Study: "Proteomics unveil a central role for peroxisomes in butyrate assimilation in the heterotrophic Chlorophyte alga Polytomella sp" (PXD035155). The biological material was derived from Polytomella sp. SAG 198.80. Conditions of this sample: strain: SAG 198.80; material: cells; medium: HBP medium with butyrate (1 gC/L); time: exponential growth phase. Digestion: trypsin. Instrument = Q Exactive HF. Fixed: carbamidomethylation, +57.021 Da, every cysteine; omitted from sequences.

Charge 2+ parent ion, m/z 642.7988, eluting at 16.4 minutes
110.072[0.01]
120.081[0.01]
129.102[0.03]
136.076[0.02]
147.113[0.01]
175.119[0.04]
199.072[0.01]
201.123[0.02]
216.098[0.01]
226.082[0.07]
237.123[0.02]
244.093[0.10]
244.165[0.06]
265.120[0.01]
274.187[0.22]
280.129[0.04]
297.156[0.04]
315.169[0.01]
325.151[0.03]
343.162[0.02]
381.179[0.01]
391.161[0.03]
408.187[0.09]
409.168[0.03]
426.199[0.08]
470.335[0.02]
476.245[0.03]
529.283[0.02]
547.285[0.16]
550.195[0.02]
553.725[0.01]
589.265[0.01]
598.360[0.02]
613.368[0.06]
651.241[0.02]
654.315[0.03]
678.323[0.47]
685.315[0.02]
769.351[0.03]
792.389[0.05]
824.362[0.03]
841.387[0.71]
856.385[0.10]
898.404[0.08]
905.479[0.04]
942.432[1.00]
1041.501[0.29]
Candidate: ENVTYMASDVR - 99%
Modifications: none
Molecular formula: C53H85N15O20S
Calculated mass: 1283.5816 Da
Precursor error: +1.1 ppm
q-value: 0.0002
Measured neutral mass: 1283.583 Da
Residues whose order the peaks leave open: E1-N2, S8-D9
Explained peaks: {"136.076": "Y immonium", "175.119": "y1", "201.123": "internal-VT", "216.098": "a2", "226.082": "b2-H2O", "237.123": "internal-TY-CO", "244.093": "b2", "265.120": "internal-TY", "274.187": "y2", "315.169": "a3", "325.151": "b3-H2O", "343.162": "b3", "426.199": "b4-H2O", "476.245": "y4", "547.285": "y5", "589.265": "b5-H2O", "678.323": "y6", "824.362": "y7-NH3", "841.387": "y7", "942.432": "y8", "1041.501": "y9"}